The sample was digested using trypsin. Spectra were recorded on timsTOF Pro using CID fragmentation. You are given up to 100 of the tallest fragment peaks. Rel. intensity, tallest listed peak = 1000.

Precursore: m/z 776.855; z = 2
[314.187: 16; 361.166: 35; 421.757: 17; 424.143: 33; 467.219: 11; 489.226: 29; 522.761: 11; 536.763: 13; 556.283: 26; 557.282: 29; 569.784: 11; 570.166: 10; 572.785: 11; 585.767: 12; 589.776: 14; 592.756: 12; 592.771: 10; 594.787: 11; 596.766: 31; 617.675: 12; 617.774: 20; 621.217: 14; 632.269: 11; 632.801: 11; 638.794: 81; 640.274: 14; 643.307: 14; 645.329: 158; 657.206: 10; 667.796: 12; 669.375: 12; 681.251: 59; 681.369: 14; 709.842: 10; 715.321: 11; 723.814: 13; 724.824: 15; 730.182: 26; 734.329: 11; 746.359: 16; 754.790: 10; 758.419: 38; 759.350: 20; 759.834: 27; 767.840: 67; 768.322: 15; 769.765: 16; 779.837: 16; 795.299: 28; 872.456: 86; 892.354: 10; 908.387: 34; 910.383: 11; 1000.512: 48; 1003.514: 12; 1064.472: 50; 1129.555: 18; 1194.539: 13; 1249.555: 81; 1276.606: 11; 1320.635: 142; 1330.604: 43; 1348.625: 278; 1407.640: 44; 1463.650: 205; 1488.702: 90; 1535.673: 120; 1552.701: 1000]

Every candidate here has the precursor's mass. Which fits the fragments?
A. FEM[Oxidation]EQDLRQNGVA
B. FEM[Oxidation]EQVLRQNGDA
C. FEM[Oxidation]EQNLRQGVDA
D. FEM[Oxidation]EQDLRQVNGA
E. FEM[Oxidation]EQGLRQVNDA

Candidate C: FEM[Oxidation]EQNLRQGVDA.

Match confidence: high
What each peak is:
ion	m/z
prec	1552.701
b11	1348.625
b12	1463.650
y6	645.329
a11	1320.635
y8	872.456
y11(2+)	638.794
b10	1249.555
prec-18(2+)	767.840
b5	681.251
b8	1064.472
y9	1000.512
b11-18	1330.604
y7	758.419
y4	361.166
b7	908.387
b9(2+)	596.766
y5	489.226
b6	795.299
y10-18(2+)	556.283
y10	1129.555
b12-17(2+)	723.814
y11	1276.606